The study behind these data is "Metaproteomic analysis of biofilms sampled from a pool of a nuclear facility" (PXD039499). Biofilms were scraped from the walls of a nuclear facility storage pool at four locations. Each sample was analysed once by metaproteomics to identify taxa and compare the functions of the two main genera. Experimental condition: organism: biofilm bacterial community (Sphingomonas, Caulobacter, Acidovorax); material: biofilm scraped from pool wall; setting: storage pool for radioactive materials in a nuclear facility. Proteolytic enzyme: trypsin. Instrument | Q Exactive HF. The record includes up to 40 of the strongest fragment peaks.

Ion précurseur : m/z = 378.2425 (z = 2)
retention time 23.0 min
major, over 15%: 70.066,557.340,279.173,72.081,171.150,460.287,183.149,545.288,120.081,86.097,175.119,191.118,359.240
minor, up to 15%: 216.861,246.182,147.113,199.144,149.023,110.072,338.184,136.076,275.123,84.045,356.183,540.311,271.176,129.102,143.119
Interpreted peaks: y1 +R (175.119); y3 +AL (359.240); y4 +T (460.287); y5 +P (557.340); y5++ (279.173); b2 +VV (199.144); y2-NH3 (271.176); y5-NH3 (540.311); a2 (171.150); imm P (70.066); imm V (72.081); imm L/I (86.097)
Candidate sequences:
  VVPTALR - fairly confident
PTMs: none
Error: +0.4 ppm
Explained intensity: 70%
Backbone bonds with an ion: 4 of 6
Order taken from the database: A5-L6